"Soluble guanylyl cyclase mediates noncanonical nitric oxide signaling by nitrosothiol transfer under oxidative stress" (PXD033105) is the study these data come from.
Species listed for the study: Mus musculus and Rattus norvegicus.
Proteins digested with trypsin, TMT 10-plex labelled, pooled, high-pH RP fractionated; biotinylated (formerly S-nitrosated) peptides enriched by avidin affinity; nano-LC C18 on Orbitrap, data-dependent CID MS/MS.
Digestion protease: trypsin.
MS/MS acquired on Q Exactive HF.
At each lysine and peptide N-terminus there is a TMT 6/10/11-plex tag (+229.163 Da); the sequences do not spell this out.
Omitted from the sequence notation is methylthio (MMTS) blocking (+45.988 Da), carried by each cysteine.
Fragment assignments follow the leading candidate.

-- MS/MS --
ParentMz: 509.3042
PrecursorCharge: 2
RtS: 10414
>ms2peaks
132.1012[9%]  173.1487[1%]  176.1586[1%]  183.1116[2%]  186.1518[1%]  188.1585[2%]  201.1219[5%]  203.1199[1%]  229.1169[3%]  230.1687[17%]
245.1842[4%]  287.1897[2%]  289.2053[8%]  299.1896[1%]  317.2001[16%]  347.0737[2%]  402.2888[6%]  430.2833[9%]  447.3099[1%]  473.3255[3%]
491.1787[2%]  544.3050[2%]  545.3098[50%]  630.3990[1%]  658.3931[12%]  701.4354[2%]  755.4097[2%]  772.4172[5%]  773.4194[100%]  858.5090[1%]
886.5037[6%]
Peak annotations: 132.1012 [y1] | 201.1219 [int ID-CO] | 229.1169 [int ID] | 230.1687 [whole tag] | 245.1842 [y2] | 289.2053 [a1] | 317.2001 [b1] | 402.2888 [a2] | 430.2833 [b2] | 545.3098 [b3] | 630.3990 [a4] | 658.3931 [b4] | 755.4097 [b5-H2O] | 773.4194 [b5] | 858.5090 [a6] | 886.5037 [b6]
Rank 1: SIDLDLL
Chance of being right: 99%
Alternative assignments: none close
Chemical formula: C43[13C]4H81N8[15N]O15
Calculated mass: 1016.5957 Da
Explained intensity: 90%
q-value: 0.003
Source protein: Protein AF1q (Mllt11, Q5M971)
Species: Rattus norvegicus
Observed mass: 1016.594 Da